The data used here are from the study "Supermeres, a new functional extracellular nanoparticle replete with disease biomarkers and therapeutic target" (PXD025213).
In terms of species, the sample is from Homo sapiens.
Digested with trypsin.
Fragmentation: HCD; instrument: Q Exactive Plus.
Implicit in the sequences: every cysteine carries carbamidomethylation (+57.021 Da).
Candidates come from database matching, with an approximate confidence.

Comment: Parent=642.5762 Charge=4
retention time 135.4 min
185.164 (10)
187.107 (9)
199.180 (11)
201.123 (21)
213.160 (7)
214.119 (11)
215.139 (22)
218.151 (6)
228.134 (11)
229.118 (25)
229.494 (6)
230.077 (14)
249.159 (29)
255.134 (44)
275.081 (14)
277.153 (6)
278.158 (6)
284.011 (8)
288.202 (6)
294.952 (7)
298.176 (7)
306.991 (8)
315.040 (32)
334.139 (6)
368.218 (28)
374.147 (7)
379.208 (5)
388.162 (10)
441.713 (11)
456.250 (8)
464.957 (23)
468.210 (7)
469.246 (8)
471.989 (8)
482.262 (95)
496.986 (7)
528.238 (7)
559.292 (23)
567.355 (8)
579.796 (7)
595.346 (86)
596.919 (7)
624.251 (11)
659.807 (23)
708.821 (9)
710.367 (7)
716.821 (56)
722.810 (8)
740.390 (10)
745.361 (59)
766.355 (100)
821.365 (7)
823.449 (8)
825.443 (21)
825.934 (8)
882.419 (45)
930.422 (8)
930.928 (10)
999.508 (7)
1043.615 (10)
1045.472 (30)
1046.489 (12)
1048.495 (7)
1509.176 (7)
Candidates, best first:
1) [+26.0157]-LDINLLDNVVNCLYHGEGAQQR (prob. 85%)
Mass error: +6.2 ppm
Cleavages seen: 14 of 21
From protein: Exportin-1 (XPO1, O14980)
Peak assignments: y5 (559.292); y7 (745.361); y8 (882.419); y8 2+ (441.713); y9 (1045.472); y10 2+ (579.796); y11 2+ (659.807); y12 2+ (716.821); y13 2+ (766.355); y16 2+ (930.422); b2 (255.134); b3 (368.218); b4 (482.262); b5 (595.346); b7 (823.449); a5 (567.355); int(DI-CO) (201.123); int(NV) (214.119); int(IN) (228.134); int(DI) (229.118); int(DN) (230.077); int(LY-CO) (249.159); int(NC) (275.081); int(LY) (277.153); int(VNC) (374.147); y16 2+ iso1 (930.928)